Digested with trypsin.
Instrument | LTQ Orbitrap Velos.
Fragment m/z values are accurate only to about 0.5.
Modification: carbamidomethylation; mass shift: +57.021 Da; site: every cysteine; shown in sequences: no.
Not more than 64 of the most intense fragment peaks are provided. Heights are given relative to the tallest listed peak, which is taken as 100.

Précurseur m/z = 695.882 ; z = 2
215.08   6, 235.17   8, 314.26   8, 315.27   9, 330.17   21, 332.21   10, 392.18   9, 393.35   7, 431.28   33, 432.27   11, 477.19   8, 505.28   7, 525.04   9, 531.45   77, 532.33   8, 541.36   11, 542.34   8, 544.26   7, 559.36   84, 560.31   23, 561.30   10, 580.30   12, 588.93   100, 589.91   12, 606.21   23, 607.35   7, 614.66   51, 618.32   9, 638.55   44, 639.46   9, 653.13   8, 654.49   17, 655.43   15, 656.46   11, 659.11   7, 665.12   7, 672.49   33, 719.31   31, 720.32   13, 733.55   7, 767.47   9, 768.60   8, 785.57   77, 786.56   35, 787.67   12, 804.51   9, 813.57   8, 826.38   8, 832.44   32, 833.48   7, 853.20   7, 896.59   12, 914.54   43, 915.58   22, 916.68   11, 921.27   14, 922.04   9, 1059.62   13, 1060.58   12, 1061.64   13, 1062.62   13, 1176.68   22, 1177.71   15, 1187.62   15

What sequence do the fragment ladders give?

The precursor at m/z 695.882, charge 2+, has a neutral mass of 1389.749 Da.

y series, C-terminal residue first, counted from water plus a proton (19.018):
y? 332.21: +313.19 = an unassigned stretch
y? 431.28: +99.07 = V
y? 559.36: +128.08 = K/Q
y? 672.49: +113.13 = L/I
y? 785.57: +113.08 = L/I
y? 914.54: +128.97 = E
y? 1061.64: +147.10 = F
y? 1176.68: +115.04 = D
Spacing between the final y ion and MH+: 214.08 = a mass that would fit D + V, or L/I + T

b series, N-terminal residue first, counted from a proton (1.007):
b2 215.08: +214.07 = a mass that would fit D + V, or L/I + T
b3 330.17: +115.09 = D
b4 477.19: +147.02 = F
b5 606.21: +129.02 = E
b6 719.31: +113.10 = L/I
b7 832.44: +113.13 = L/I
b9 1059.62: +227.18 = a mass that would fit A + R, or K/Q + V, or L/I + N
b10 1187.62: +128.00 = K/Q
Mass difference, last b ion to MH+ minus H2O: 185.13 = a mass that would fit A + N, or G + K/Q

These steps get as far as <gap 214.07>DFELL(K/Q)V(K/Q)<gap 185.13>, leaving the gaps open. Mass does not tell L from I, so L stands for either.

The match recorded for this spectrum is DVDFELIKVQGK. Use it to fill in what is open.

DV accounts for the 214.07 gap (calc. 214.095).
GK accounts for the 185.13 gap (calc. 185.116).
The whole peptide comes to 1389.750 Da, against 1389.749 measured.

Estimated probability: 99%
Ion assignments: 332.21: y3, 431.28: y4, 559.36: y5, 672.49: y6, 785.57: y7, 914.54: y8, 1061.64: y9, 531.45: y9^2, 1176.68: y10, 588.93: y10^2, 638.55: y11^2, 215.08: b2, 330.17: b3, 477.19: b4, 606.21: b5, 719.31: b6, 832.44: b7, 1059.62: b9, 1187.62: b10, 314.26: y3-H2O, 315.27: y3-NH3, 541.36: y5-H2O, 654.49: y6-H2O, 896.59: y8-H2O, 432.27: y4+i, 560.31: y5+i, 607.35: b5+i, 720.32: b6+i, 786.56: y7+i, 833.48: b7+i, 915.58: y8+i, 1177.71: y10+i